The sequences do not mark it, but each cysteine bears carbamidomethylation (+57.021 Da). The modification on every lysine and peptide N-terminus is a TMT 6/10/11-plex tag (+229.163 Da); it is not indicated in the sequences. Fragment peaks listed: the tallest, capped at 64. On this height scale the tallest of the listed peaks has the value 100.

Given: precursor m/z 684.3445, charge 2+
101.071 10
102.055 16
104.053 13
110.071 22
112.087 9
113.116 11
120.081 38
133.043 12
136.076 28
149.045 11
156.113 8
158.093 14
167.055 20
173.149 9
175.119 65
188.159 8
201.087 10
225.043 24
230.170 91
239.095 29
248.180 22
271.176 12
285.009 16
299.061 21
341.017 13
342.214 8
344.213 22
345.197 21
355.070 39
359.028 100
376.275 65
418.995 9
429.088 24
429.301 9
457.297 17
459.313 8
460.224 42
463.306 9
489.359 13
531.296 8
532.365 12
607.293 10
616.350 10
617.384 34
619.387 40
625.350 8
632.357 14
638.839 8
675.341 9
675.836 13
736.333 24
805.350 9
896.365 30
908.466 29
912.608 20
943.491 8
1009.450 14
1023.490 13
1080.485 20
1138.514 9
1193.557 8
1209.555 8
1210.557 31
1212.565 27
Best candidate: N(deam)DFECLALR, 99%
Modifications: deamidation on N1
Calculated monoisotopic mass: 1366.6754 Da
Error: -0.7 ppm
Explained intensity: 38%
Backbone bonds with an ion: 8 of 8
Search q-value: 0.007
Measured neutral mass: 1366.674 Da
Peak identities: 102.055 (imm. E), 112.087 (imm. R-NH3), 120.081 (imm. F), 133.043 (imm. C(cam)), 158.093 (y1-NH3), 175.119 (y1), 230.170 (cleaved tag), 271.176 (y2-NH3), 342.214 (y3-NH3), 345.197 (b1), 460.224 (b2), 607.293 (b3), 632.357 (y5), 675.341 (p-H2O++), 675.836 (p-NH3++), 736.333 (b4), 896.365 (b5), 908.466 (y7), 1009.450 (b6), 1023.490 (y8), 1080.485 (b7)

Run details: The sample material stems from Eriocheir sinensis. The sample: material: androgenic gland. The sample was digested using trypsin. Fragmentation was carried out by HCD, with Q Exactive HF as the instrument.